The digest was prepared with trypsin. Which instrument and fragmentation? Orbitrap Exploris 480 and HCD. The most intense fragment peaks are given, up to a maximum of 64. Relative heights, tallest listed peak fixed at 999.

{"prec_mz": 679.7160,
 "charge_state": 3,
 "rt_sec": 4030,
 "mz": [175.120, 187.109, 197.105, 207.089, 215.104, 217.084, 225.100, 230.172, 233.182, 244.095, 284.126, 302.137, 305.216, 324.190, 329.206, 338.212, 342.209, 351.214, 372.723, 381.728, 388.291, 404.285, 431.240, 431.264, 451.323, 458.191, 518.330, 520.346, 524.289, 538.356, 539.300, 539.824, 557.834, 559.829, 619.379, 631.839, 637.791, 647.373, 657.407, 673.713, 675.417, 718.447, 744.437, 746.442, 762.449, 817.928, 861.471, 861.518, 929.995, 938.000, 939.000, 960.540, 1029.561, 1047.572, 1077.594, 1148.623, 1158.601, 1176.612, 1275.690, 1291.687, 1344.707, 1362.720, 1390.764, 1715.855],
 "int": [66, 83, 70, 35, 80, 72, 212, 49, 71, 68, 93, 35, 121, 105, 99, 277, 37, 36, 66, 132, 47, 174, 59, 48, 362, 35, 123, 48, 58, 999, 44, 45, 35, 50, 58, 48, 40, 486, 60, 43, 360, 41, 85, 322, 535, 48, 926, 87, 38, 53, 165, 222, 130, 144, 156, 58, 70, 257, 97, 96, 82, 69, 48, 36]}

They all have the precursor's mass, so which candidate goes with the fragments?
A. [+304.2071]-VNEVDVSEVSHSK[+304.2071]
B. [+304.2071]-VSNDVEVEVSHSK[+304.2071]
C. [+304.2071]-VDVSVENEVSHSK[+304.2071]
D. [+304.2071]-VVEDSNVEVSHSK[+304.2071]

A = [+304.2071]-VNEVDVSEVSHSK[+304.2071]. The number of matched b and y ions is 22 for A, 13 for B, 13 for C and 13 for D.

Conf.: very high
Identified fragments:
mz,ion
451.323,y1
538.356,y2
675.417,y3
338.212,y3²⁺
762.449,y4
381.728,y4²⁺
861.518,y5
431.264,y5²⁺
1077.594,y7
539.300,y7²⁺
1291.687,y9
1390.764,y10
404.285,b1
518.330,b2
647.373,b3
746.442,b4
861.471,b5
960.540,b6
1047.572,b7
1176.612,b8
1275.690,b9
1362.720,b10
520.346,y2-H2O
657.407,y3-H2O
329.206,y3-H2O²⁺
744.437,y4-H2O
372.723,y4-H2O²⁺
1029.561,b7-H2O
1158.601,b8-H2O
1344.707,b10-H2O
619.379,a3
718.447,a4
1148.623,a8
673.713,p-H2O³⁺
187.109,int VS
197.105,int SH-CO
207.089,int SH-H2O
215.104,int VD
217.084,int SE
225.100,int SH
244.095,int NE
284.126,int DVS-H2O
302.137,int DVS
458.191,int NEVD
305.216,cleaved tag